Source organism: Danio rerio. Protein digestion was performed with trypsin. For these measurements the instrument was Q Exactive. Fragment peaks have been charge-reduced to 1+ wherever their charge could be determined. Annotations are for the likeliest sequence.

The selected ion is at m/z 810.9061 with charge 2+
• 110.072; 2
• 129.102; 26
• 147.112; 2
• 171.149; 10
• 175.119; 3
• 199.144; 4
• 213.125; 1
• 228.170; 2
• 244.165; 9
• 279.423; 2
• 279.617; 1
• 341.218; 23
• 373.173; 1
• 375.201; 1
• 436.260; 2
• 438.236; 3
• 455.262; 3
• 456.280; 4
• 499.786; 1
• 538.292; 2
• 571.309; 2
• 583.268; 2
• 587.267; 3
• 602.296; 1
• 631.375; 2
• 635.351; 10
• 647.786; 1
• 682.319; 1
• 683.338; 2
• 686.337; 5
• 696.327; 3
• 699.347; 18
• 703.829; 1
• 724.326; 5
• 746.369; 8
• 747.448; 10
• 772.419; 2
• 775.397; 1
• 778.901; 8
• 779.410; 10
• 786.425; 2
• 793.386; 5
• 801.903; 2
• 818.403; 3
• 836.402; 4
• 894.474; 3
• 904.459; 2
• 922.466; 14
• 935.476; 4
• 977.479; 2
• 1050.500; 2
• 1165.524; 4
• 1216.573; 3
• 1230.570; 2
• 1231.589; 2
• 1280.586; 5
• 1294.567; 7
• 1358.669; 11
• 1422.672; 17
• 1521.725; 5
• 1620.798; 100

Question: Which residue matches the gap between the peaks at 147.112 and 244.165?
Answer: The step is 97.053; proline (P) has residue mass 97.053 and matches it.

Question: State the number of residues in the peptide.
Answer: The peptide is 14 residues long.

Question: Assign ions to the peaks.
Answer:
110.072  H immonium
129.102  y1-H2O
147.112  y1
171.149  a2
199.144  b2
244.165  y2
341.218  y3
373.173  int(KED)
438.236  y4-NH3
455.262  y4
456.280  b4
571.309  b5
583.268  y10^2+
602.296  y5
635.351  y6-CH4SO
647.786  y11^2+
682.319  y6-NH3
686.337  b6
699.347  y6
778.901  parent-CH4SO^2+
779.410  parent-CH4SO^2+ 13C
801.903  parent-H2O^2+
836.402  y7
904.459  b8-H2O
922.466  b8
935.476  y8
1050.500  y9
1165.524  y10
1230.570  y11-CH4SO
1280.586  b11
1294.567  y11
1358.669  y12-CH4SO
1422.672  y12
1521.725  y13
1620.798  parent

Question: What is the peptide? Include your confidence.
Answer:
- VVKEDDVHPM[+15.9949]NPPK (confidence 99%)

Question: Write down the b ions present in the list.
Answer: b2, b4, b5, b6, b8 and b11.

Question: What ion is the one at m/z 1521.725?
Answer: The peak at m/z 1521.725 is the ion y13, which here means the last 13 residues (VKEDDVHPMNPPK), charge 1+.